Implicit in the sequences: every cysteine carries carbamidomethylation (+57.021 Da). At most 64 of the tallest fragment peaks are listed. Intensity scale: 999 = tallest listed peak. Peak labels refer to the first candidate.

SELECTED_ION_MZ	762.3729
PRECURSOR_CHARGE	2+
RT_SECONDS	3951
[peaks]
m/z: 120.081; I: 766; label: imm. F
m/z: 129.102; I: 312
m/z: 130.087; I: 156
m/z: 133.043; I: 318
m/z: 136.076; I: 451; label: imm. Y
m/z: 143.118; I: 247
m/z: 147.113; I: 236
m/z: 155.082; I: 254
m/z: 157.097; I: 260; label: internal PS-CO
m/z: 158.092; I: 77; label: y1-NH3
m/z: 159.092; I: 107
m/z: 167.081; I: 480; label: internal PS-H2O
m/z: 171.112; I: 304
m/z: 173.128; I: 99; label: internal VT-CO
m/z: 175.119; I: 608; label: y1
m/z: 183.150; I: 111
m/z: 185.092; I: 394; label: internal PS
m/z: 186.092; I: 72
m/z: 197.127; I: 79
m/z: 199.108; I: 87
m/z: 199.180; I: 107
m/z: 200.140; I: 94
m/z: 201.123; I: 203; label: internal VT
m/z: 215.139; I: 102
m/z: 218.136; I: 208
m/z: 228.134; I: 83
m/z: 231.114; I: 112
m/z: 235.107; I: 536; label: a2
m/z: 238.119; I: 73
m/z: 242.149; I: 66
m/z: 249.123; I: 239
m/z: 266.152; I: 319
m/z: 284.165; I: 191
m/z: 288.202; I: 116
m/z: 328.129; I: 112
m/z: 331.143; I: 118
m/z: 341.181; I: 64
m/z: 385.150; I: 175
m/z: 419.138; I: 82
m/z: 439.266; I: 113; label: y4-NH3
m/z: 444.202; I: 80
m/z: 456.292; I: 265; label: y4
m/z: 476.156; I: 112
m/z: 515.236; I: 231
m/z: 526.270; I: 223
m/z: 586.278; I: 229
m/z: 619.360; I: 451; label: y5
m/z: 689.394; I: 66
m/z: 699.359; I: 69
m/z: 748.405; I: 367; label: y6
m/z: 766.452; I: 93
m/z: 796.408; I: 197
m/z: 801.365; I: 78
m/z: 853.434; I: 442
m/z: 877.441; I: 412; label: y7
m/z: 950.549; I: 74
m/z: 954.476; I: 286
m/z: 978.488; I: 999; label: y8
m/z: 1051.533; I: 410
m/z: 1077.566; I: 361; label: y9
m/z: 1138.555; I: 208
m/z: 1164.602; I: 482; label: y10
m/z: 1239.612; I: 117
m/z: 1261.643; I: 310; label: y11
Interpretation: DFPSVTEQ(+0.98)YPIAR
Estimated confidence: high
Modified residues: deamidation on Q8
Molecular formula: C69H102N16O23
Theoretical neutral mass: 1522.7304 Da
Share of listed intensity explained: 51%
Source protein: TRPM8 channel-associated factor 3 (Tcaf3, Q6QR59)
Order not shown by the fragments: D1-F2, P10-A12

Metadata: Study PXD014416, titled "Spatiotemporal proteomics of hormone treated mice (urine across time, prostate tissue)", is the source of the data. Biological source: Mus musculus. Sample conditions: material: prostate; treatment: untreated; time: 8 weeks. For digestion, trypsin was used. Data were collected with HCD fragmentation on Q Exactive.